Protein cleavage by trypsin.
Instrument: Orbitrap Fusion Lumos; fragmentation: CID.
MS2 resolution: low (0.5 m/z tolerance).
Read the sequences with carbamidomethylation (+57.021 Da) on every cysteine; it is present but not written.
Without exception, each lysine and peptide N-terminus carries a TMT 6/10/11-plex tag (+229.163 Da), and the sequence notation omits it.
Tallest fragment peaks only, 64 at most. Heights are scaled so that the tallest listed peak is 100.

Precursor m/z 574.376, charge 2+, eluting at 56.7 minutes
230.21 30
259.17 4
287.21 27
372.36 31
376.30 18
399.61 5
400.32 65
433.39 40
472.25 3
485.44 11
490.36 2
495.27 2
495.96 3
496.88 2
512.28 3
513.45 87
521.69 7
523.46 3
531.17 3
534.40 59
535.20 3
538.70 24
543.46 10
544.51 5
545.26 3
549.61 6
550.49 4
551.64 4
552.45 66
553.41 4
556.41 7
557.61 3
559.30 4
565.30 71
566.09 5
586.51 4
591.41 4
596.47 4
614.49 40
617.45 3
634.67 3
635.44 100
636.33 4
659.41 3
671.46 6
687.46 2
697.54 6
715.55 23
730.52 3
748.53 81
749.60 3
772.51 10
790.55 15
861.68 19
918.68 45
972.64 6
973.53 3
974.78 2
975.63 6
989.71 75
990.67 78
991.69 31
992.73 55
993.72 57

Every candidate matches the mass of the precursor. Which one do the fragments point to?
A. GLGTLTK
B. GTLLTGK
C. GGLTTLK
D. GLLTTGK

Answer: D, GLLTTGK.

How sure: firm
Interpreted peaks:
259.17	a1
287.21	b1
372.36	a2
376.30	y1
400.32	b2
433.39	y2
485.44	a3
513.45	b3
534.40	y3
565.30	precursor-H2O++
586.51	a4
596.47	b4-H2O
614.49	b4
617.45	y4-H2O
635.44	y4
636.33	y4 M+1
687.46	a5
697.54	b5-H2O
715.55	b5
730.52	y5-H2O
748.53	y5
749.60	y5 M+1
772.51	b6
861.68	y6